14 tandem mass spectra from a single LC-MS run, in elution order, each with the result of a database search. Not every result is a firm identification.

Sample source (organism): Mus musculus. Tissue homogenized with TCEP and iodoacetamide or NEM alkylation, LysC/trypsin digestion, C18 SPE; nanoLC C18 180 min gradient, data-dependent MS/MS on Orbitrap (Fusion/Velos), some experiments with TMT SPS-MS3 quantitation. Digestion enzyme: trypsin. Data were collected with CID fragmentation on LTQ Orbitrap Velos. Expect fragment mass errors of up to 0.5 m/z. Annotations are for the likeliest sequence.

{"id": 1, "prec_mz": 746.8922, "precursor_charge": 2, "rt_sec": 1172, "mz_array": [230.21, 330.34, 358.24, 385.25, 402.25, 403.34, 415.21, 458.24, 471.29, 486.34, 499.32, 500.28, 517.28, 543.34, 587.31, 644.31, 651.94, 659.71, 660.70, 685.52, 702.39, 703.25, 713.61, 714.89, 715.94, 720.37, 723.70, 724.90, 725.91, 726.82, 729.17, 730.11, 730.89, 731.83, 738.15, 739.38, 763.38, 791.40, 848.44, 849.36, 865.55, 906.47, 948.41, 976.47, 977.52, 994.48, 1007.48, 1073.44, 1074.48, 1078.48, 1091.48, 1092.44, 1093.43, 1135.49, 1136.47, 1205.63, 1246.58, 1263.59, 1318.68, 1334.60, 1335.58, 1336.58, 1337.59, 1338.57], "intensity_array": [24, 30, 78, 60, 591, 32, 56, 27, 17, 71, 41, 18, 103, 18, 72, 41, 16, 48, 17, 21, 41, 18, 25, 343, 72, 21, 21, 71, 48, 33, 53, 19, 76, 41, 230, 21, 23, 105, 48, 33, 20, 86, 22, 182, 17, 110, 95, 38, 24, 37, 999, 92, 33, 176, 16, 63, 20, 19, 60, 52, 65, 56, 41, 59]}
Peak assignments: 402.25 is y3 +NIR; 517.28 is y4 +N[Deamidated]; 702.39 is y6 +GQ; 906.47 is y8 +GF; 1007.48 is y9 +T; 1078.48 is y10 +A; 1135.49 is y11 +G; 358.24 is b1 +[TMT6plex]-Q; 415.21 is b2 +G; 486.34 is b3 +A; 587.31 is b4 +T; 644.31 is b5 +G; 791.40 is b6 +F; 848.44 is b7 +G; 976.47 is b8 +Q; 1091.48 is b9 +N[Deamidated]; 1205.63 is b10 +N; 1318.68 is b11 +I; 385.25 is y3-NH3; 499.32 is y4-H2O; 1073.44 is b9-H2O; 330.34 is a1; 458.24 is a3; 763.38 is a6; 738.15 is precursor-H2O(2+); 403.34 is y3+i; 703.25 is y6+i; 977.52 is b8+i; 1092.44 is b9+i; 1136.47 is y11+i
Best candidate: [TMT6plex]-QGATGFGQN[Deamidated]NIR, almost certain

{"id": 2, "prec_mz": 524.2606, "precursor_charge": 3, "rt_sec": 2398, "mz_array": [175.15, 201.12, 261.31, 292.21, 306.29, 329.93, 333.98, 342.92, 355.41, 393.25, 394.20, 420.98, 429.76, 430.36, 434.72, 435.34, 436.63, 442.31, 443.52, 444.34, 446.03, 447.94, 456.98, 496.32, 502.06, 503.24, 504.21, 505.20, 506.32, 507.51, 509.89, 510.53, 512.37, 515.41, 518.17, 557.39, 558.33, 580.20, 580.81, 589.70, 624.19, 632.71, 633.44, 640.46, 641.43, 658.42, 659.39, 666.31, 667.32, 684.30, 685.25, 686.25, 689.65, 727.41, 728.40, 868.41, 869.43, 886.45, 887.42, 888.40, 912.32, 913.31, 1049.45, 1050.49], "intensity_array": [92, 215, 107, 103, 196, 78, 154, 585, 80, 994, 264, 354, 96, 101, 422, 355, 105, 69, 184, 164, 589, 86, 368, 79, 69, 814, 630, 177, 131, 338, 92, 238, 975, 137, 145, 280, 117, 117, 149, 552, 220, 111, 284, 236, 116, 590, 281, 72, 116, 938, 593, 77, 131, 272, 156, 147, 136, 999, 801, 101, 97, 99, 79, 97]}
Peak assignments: 175.15 is y1 +R; 306.29 is y2 +M; 393.25 is y3 +S; 261.31 is y4(2+) +Q; 684.30 is y5 +Y; 342.92 is y5(2+); 912.32 is y6 +C[Nethylmaleimide]; 456.98 is y6(2+); 507.51 is y7(2+) +T; 442.31 is b2 +[TMT6plex]-LV; 557.39 is b3 +D; 658.42 is b4 +T; 329.93 is b4(2+); 886.45 is b5 +C[Nethylmaleimide]; 1049.45 is b6 +Y; 589.70 is b7(2+) +Q; 632.71 is b8(2+) +S; 666.31 is y5-H2O; 667.32 is y5-NH3; 640.46 is b4-H2O; 868.41 is b5-H2O; 434.72 is b5-H2O(2+); 518.17 is precursor-H2O(3+); 394.20 is y3+i; 558.33 is b3+i; 641.43 is b4-H2O+i; 659.39 is b4+i
Best candidate: [TMT6plex]-LVDTC[Nethylmaleimide]YQSMR via the M+1 peak, almost certain

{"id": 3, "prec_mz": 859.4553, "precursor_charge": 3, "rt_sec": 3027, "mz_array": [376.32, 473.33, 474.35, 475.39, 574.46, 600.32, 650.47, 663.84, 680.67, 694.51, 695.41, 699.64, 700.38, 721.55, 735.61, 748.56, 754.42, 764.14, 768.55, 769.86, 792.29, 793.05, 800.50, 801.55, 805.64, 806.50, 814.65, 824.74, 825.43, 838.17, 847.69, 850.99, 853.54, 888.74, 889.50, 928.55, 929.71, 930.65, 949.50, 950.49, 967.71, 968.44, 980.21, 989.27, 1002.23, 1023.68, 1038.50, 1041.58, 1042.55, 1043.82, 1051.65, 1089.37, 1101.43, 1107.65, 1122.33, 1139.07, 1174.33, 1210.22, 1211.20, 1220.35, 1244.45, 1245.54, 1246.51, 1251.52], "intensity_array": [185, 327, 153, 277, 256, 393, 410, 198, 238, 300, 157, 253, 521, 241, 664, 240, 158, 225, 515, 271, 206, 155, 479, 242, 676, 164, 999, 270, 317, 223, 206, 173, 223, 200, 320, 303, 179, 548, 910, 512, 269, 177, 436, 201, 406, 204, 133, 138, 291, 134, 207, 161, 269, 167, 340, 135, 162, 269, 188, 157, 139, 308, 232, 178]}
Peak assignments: 376.32 is y1 +K[TMT6plex]; 600.32 is y3 +SH; 699.64 is y4 +V; 800.50 is y5 +T; 928.55 is y6 +Q; 1041.58 is y7 +I; 663.84 is y9(2+) +HF; 769.86 is y11(2+) +PD; 967.71 is y14(2+) +PC[Nethylmaleimide]A; 1089.37 is y16(2+) +N[Deamidated]Q; 1139.07 is y17(2+) +V; 968.44 is b6; 1251.52 is b9 +APD; 768.55 is b11(2+) +HF; 989.27 is b15(2+); 1101.43 is b17(2+) +SH; 930.65 is b14-H2O(2+); 980.21 is b15-H2O(2+); 1023.68 is b16-H2O(2+) or y7-H2O; 853.54 is precursor-H2O(3+); 801.55 is y5+i; 929.71 is y6+i
Best candidate: [TMT6plex]-AVN[Deamidated]QPC[Nethylmaleimide]APDHFIQTVSHK[TMT6plex], less likely; or [TMT6plex]-AVNQ[Deamidated]PC[Nethylmaleimide]APDHFIQTVSHK[TMT6plex], less likely; or [TMT6plex]-AVNQPC[Nethylmaleimide]APDHFIQ[Deamidated]TVSHK[TMT6plex], less likely
The site of the modification is ambiguous.

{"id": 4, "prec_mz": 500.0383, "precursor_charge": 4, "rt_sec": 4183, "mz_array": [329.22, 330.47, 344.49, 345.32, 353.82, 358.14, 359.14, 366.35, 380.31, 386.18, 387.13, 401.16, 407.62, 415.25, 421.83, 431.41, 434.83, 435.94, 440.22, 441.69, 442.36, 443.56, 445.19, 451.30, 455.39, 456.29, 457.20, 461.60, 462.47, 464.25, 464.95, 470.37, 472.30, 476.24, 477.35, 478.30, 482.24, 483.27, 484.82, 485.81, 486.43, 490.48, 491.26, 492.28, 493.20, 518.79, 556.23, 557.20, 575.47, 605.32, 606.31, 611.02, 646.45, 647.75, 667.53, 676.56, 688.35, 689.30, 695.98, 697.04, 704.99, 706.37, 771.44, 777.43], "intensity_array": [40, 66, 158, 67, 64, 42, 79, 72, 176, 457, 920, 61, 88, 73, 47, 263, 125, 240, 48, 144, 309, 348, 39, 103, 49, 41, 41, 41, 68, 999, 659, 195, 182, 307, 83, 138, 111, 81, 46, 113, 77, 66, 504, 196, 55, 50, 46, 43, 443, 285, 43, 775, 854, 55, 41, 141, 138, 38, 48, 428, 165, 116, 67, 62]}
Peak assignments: 329.22 is y3 +GPR; 476.24 is y4 +F; 575.47 is y10(2+); 611.02 is y11(2+) +A; 431.41 is y12(3+) +A; 697.04 is y13(2+) +T; 605.32 is b3 +[TMT6plex]-N[Deamidated]FL; 706.37 is b4 +T; 777.43 is b5 +A; 676.56 is b10(2+); 704.99 is b11(2+) +G; 464.25 is a2; 646.45 is y6 or y12(2+); 477.35 is y4+i; 606.31 is b3+i
Best candidate: [TMT6plex]-N[Deamidated]FLTAAIRPHGIFGPR, almost certain

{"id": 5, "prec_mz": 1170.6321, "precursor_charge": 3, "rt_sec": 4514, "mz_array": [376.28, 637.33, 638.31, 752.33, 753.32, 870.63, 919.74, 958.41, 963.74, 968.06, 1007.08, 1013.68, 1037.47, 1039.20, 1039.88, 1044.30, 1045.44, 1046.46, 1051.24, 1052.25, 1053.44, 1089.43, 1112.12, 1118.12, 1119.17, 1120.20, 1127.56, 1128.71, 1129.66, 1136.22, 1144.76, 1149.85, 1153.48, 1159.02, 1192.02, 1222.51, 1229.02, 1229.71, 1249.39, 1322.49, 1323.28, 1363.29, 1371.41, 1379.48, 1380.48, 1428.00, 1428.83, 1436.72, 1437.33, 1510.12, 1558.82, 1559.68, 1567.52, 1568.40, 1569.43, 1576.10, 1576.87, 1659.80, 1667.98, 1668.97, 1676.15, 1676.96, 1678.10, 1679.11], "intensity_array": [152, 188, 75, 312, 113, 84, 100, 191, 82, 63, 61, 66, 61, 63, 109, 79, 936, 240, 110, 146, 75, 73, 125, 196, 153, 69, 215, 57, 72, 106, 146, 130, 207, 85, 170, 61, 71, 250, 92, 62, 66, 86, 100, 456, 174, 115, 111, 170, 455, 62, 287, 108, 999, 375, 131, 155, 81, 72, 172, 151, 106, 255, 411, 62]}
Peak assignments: 376.28 is y1 +K[TMT6plex]; 963.74 is y12(2+); 1229.71 is y17(2+); 1322.49 is y19(2+) +GE; 1379.48 is y20(2+) +N; 1576.10 is y23(2+) +YDD; 1051.24 is y23(3+); 637.33 is b3 +[TMT6plex]-EYD; 752.33 is b4 +D; 1222.51 is b9; 1436.72 is b11 +TI; 870.63 is b13(2+) +FR; 1044.30 is b16(2+) +PLH; 1136.22 is b18(2+) +LA; 1510.12 is b22(2+); 1007.08 is b22(3+); 1567.52 is b23(2+) +D; 1045.44 is b23(3+); 1428.00 is y21-H2O(2+); 1127.56 is b18-NH3(2+) or b18-H2O(2+); 638.31 is b3+i; 753.32 is b4+i
Best candidate: [TMT6plex]-EYDDNGEGITIFRPLHLANK[TMT6plex]FEDK[TMT6plex] via the M+1 peak, about even; or [TMT6plex]-EYDDNGEGITIFRPLHLAN[Deamidated]K[TMT6plex]FEDK[TMT6plex], about even
A deamidated peptide is hard to tell from a heavier isotope of the unmodified one.

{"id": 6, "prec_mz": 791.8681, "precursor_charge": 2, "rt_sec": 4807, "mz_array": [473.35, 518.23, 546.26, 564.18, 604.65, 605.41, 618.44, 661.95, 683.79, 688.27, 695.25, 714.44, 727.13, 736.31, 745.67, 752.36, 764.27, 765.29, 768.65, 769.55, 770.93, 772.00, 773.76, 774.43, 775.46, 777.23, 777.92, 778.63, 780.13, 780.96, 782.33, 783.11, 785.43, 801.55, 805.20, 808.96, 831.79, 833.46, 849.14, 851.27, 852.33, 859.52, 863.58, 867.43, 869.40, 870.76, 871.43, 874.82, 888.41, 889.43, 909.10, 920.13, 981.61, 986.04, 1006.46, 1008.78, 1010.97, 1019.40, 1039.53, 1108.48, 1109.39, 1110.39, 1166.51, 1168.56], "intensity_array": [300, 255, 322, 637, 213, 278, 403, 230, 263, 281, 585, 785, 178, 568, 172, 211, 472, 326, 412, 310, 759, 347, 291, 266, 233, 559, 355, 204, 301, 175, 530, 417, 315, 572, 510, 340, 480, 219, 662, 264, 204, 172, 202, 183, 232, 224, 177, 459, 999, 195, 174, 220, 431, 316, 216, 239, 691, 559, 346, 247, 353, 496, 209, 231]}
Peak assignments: 518.23 is y4; 714.44 is y6 +PV; 801.55 is y7 +S; 888.41 is y8 +S; 1019.40 is y9 +M; 564.18 is b4; 695.25 is b5 +M; 782.33 is b6 +S; 869.40 is b7 +S; 871.43 is y8-NH3; 764.27 is b6-H2O; 851.27 is b7-H2O; 1166.51 is b10 or y10; 889.43 is y8+i
Best candidate: C[Nethylmaleimide]STFMSSPVTELR, almost certain

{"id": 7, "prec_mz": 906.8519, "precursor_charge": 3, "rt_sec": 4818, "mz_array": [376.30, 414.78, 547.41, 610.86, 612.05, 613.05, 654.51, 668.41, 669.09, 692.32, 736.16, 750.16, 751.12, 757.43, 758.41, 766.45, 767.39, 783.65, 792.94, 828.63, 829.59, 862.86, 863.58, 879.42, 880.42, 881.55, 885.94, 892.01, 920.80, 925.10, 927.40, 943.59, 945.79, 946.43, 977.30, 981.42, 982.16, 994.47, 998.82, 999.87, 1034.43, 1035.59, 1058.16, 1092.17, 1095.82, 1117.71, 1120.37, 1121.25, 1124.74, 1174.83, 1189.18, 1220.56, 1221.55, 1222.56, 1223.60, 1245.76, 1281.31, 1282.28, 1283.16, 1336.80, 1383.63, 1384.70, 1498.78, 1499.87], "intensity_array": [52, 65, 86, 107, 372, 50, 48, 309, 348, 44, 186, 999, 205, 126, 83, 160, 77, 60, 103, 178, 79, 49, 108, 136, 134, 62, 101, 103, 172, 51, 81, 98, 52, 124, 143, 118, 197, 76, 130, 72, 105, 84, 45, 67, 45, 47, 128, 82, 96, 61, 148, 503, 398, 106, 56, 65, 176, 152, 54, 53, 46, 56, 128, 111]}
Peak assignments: 376.30 is y1 +K[TMT6plex]; 766.45 is y4 +NT[Formyl]F; 879.42 is y5 +I; 994.47 is y6 +D; 1220.56 is y8 +PE; 610.86 is y8(2+); 1383.63 is y9 +Y; 692.32 is y9(2+); 946.43 is y14(2+); 1124.74 is y15(2+) +K[TMT6plex]; 828.63 is b3 +[TMT6plex]-QLK[TMT6plex]; 414.78 is b3(2+); 547.41 is b6(2+) +PPA; 612.05 is b7(2+) +E; 668.41 is b8(2+) +L; 1498.78 is b9 +Y; 862.86 is b11(2+) +PE; 920.80 is b12(2+) +D; 977.30 is b13(2+) +I; 1034.43 is b14(2+) +N; 750.16 is b9(2+) or y15(3+); 767.39 is y4+i; 829.59 is b3+i; 1221.55 is y8+i; 1499.87 is b9+i
Best candidate: [TMT6plex]-QLK[TMT6plex]PPAELYPEDINT[Formyl]FK[TMT6plex], highly likely

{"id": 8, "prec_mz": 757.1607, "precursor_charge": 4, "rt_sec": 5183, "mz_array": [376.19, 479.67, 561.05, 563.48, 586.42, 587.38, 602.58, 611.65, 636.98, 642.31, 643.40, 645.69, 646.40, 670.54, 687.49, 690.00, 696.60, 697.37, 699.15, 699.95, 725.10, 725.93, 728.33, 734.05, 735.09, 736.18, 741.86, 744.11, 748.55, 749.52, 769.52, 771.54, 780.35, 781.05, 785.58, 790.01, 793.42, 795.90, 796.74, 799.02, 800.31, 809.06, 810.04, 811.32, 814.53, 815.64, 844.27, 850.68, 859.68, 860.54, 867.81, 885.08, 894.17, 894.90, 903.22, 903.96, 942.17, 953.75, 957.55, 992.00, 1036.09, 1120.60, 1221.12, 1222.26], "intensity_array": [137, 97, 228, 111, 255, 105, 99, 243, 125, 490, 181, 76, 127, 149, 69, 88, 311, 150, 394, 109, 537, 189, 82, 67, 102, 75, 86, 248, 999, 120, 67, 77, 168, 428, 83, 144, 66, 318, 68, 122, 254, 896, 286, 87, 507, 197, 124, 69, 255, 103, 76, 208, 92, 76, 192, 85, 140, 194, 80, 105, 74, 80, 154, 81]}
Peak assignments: 376.19 is y1 +K[TMT6plex]; 586.42 is y3 +PI; 769.52 is y6 +GGS[Dehydrated]; 563.48 is y9(2+) +VQE; 670.54 is y11(2+) +TL; 699.15 is y12(2+) +G; 780.35 is y13(2+) +Y; 809.06 is y14(2+) +G; 859.68 is y15(2+) +T; 903.22 is y16(2+) +S; 953.75 is y17(2+) +T; 642.31 is b6; 957.55 is b9 +PAF; 1120.60 is b10 +Y; 734.05 is b14(2+); 844.27 is b16(2+) +YG; 771.54 is y13-H2O(2+); 793.42 is b8-NH3; 696.60 is b13-H2O(2+); 725.10 is b14-H2O(2+); 942.17 is b18-H2O(2+); 587.38 is y3+i; 643.40 is b6+i
Best candidate: [TMT6plex]-AGGAGVPAFYTSTGYGTLVQEGGS[Dehydrated]PIK[TMT6plex], about even; or [TMT6plex]-AGGAGVPAFYTSTGYGT[Dehydrated]LVQEGGSPIK[TMT6plex], less likely; or [TMT6plex]-AGGAGVPAFYTSTGYGTLVQE[Dehydrated]GGSPIK[TMT6plex], less likely; or [TMT6plex]-AGGAGVPAFYTS[Dehydrated]TGYGTLVQEGGSPIK[TMT6plex], less likely
The site of the modification is ambiguous.

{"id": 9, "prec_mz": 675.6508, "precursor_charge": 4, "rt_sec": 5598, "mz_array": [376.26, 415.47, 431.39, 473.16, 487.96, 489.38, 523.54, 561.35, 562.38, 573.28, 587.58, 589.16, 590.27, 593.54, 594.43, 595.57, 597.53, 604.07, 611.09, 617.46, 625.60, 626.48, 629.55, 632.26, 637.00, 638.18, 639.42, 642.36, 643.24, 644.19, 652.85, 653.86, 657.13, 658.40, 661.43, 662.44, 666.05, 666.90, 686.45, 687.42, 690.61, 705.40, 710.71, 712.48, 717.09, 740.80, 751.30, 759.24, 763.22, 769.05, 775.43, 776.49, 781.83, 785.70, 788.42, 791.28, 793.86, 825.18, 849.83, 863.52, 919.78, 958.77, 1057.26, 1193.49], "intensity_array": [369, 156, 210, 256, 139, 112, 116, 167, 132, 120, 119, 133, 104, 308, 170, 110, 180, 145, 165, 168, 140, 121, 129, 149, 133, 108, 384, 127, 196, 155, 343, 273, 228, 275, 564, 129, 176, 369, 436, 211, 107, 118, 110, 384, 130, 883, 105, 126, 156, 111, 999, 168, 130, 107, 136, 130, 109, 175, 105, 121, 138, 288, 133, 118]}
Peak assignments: 376.26 is y1 +K[TMT6plex]; 487.96 is y4(2+) +LQK[TMT6plex]; 523.54 is y5(2+) +A; 717.09 is y8(2+) +EEE; 781.83 is y9(2+) +E; 825.18 is y10(2+) +S; 958.77 is y13(2+) +PGL; 639.42 is y13(3+); 573.28 is b3 +[TMT6plex]-MLV; 686.45 is b4 +I; 763.22 is b12(2+); 919.78 is b15(2+) +EAL; 687.42 is b4+i
Best candidate: [TMT6plex]-MLVIPPGLSEEEEALQK[TMT6plex]K[TMT6plex] via the M+1 peak, almost certain

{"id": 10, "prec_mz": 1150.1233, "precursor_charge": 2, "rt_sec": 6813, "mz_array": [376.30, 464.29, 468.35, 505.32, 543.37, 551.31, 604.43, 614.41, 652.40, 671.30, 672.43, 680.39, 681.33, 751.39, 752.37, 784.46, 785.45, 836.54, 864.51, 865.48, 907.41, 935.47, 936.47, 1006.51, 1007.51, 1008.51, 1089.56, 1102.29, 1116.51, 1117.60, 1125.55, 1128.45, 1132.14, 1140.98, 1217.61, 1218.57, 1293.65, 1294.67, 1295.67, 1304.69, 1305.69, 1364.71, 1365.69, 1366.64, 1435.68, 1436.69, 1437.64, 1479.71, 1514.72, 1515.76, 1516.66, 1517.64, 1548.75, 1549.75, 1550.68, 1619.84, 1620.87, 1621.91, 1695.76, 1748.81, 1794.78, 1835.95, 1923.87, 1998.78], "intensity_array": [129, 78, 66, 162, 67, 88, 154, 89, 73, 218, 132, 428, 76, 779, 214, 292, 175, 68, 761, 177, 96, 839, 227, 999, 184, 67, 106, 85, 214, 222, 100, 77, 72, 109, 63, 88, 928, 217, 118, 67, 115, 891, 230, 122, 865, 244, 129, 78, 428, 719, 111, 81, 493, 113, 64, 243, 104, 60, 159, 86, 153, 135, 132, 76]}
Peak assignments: 376.30 is y1 +K[TMT6plex]; 505.32 is y2 +E; 604.43 is y3 +V; 864.51 is y5 +LF; 1089.56 is y8 +N[Ammonia-loss]GA; 1293.65 is y10 +FG; 1364.71 is y11 +A; 1619.84 is y14 +ALA; 1748.81 is y15 +E; 1835.95 is y16 +S; 464.29 is b2 +[TMT6plex]-AY; 551.31 is b3 +S; 680.39 is b4 +E; 1006.51 is b8; 1695.76 is b15; 1794.78 is b16 +V; 1923.87 is b17 +E; 1128.45 is y9-H2O; 652.40 is a4; 836.54 is a6; 907.41 is a7; 1125.55 is a9; 751.39 is y4 or b5; 935.47 is b7 or y6; 1435.68 is y12 or b13; 1548.75 is y13 or b14; 1140.98 is precursor-H2O(2+); 681.33 is b4+i; 865.48 is y5+i; 1007.51 is b8+i; 1294.67 is y10+i; 1365.69 is y11+i; 1620.87 is y14+i
Best candidate: [TMT6plex]-AYSEALAAFGN[Ammonia-loss]GALFVEK[TMT6plex], less likely

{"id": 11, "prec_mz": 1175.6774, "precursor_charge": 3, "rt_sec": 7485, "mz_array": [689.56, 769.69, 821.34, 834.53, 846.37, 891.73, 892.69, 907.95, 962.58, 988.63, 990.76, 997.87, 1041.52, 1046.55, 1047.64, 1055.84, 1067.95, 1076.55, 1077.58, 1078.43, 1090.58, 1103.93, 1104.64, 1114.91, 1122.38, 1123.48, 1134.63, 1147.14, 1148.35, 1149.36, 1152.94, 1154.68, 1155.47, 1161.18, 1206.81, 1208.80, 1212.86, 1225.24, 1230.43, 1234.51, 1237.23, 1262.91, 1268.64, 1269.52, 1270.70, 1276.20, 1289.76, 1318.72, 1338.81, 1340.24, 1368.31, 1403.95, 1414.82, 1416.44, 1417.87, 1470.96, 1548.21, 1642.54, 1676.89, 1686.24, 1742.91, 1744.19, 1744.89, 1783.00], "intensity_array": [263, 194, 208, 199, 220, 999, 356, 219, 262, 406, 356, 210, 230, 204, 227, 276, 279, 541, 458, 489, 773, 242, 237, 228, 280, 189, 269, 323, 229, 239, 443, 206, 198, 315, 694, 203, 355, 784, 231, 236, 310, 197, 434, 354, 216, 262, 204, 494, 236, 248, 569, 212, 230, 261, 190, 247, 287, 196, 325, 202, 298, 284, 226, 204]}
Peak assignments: 689.56 is y4; 988.63 is y7 +VVT; 1414.82 is y12; 1403.95 is y22(2+); 846.37 is b5; 1076.55 is b7 +DD; 834.53 is b10(2+) +K[TMT6plex]PH; 891.73 is b11(2+) +N; 1268.64 is b19(2+); 1417.87 is b22(2+) +VVT; 1154.68 is y9-H2O; 1077.58 is b7+i
Best candidate: [TMT6plex]-LFLNEDDK[TMT6plex]PHNPMVNAGAIVVTSLIK[TMT6plex] via the M+2 peak, more likely than not; or [TMT6plex]-LFLNEDDK[TMT6plex]PHN[Deamidated]PMVNAGAIVVTSLIK[TMT6plex] via the M+1 peak, less likely
A deamidated peptide is hard to tell from a heavier isotope of the unmodified one.

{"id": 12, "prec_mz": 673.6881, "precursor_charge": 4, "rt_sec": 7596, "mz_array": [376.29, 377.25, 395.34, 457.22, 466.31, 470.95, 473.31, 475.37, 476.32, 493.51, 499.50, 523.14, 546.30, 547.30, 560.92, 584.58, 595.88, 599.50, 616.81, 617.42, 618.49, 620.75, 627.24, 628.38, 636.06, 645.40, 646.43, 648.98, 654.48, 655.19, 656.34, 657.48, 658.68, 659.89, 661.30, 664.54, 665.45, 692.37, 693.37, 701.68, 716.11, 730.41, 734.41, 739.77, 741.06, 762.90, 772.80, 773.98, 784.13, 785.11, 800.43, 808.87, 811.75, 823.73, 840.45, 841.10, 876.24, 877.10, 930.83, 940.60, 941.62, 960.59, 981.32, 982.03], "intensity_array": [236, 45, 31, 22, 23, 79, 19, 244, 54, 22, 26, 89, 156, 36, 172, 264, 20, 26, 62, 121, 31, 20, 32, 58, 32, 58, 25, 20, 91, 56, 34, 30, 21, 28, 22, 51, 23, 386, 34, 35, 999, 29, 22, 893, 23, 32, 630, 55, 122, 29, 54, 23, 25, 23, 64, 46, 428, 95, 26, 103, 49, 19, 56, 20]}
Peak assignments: 376.29 is y1 +K[TMT6plex]; 475.37 is y2 +V; 546.30 is y3 +A; 617.42 is y4 +A; 730.41 is y5 +I; 940.60 is y7 +PI; 584.58 is b7(2+); 784.13 is b12(2+); 876.24 is b14(2+) +IA; 377.25 is y1+i; 476.32 is y2+i; 547.30 is y3+i; 618.49 is y4+i; 941.62 is y7+i
Best candidate: [TMT6plex]-AK[TMT6plex]ELGLPVGTAAIAPIIAAVK[TMT6plex] via the M+1 peak, almost certain

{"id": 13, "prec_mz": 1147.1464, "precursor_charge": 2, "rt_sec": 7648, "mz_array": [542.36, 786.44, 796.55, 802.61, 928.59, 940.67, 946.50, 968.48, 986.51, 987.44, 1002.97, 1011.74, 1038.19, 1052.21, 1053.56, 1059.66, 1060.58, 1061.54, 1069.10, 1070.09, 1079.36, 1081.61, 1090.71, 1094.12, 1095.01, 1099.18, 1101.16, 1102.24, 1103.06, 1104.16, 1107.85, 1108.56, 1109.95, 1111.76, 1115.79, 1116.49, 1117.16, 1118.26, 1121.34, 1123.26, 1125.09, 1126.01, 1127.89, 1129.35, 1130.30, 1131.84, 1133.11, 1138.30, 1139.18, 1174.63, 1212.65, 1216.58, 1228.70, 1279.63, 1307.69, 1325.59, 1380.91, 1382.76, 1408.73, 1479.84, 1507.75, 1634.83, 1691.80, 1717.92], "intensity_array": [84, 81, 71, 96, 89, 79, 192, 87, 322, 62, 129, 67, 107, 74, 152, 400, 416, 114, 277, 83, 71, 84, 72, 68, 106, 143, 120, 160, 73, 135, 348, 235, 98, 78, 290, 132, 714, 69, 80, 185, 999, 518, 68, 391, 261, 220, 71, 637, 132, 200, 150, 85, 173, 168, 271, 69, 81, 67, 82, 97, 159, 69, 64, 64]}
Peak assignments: none
Best candidate: unknown

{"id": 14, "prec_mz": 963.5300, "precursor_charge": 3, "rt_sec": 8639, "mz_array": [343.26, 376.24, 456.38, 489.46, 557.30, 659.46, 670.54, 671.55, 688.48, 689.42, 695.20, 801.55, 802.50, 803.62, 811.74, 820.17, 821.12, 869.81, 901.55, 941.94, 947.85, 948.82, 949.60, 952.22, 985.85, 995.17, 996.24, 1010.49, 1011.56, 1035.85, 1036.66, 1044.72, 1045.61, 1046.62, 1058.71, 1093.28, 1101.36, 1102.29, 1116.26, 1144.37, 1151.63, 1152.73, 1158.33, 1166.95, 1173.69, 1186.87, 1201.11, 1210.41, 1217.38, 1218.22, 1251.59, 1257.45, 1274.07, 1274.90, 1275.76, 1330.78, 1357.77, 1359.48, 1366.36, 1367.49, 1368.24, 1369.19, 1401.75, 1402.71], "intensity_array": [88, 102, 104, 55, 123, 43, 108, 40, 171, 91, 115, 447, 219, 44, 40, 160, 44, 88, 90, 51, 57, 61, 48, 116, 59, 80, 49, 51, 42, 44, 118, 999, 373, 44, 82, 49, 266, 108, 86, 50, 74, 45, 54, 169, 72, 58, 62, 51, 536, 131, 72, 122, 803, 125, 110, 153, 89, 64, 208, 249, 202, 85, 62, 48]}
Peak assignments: 376.24 is y1 +K[TMT6plex]; 489.46 is y2 +L; 659.46 is y4 +GI; 901.55 is y7 +GAN; 1151.63 is y9 +YS; 1401.75 is y11 +E[Cation:Na]V; 1044.72 is y18(2+); 1101.36 is y19(2+) +L; 1166.95 is y20(2+) +M; 1217.38 is y21(2+) +T; 1274.07 is y22(2+) +I; 343.26 is b1 +[TMT6plex]-I; 456.38 is b2 +I; 557.30 is b3 +T; 688.48 is b4 +M; 801.55 is b5 +L; 695.20 is b11(2+); 820.17 is b13(2+) +VE[Cation:Na]; 869.81 is b14(2+) +V; 1058.71 is b18(2+); 1144.37 is b20(2+) +NG; 1257.45 is b22(2+) +IL; 670.54 is b4-H2O; 671.55 is b4-H2O+i; 689.42 is b4+i; 802.50 is b5+i; 1152.73 is y9+i; 1402.71 is y11+i
Best candidate: [TMT6plex]-IITMLPSSMNAVEVYSGANGILK[TMT6plex] + a sodium ion in place of a proton (+21.982 Da) (site open), highly likely